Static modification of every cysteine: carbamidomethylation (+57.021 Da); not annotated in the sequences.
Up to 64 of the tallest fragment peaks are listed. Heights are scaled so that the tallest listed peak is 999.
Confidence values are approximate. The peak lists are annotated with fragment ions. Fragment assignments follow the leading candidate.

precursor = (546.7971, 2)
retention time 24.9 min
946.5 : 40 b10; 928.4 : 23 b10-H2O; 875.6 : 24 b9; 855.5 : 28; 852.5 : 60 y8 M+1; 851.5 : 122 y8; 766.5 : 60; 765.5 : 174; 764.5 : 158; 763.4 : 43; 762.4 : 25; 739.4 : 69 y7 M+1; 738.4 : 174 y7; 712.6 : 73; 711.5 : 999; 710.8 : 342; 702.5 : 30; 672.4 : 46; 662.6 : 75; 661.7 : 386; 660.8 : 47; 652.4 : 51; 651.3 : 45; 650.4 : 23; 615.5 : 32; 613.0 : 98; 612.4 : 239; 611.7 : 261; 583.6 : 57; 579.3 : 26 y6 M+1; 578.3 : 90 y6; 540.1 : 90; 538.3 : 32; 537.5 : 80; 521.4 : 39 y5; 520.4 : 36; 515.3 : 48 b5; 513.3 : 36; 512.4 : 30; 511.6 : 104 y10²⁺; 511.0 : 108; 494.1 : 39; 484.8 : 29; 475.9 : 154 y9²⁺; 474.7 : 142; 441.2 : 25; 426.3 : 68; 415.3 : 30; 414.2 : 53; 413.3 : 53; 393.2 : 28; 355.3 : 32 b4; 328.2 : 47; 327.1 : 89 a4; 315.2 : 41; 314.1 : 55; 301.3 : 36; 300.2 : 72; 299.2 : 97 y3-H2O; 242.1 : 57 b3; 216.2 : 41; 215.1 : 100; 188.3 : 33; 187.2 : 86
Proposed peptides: {"AAVLCGGFVAK": 0.99}
Calculated monoisotopic mass: 1091.5798 Da | Share of listed intensity explained: 21% | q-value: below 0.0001 | Neutral mass: 1091.580 Da

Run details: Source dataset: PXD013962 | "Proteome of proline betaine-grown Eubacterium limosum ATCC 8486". The specimen is from Eubacterium limosum. Experimental condition: strain: ATCC 8486; material: cells; medium: defined medium with 50 mM proline betaine; treatment: growth substrate proline betaine. Cleaved with trypsin. Spectra from Orbitrap Fusion. MS2 resolution: low (0.5 m/z tolerance).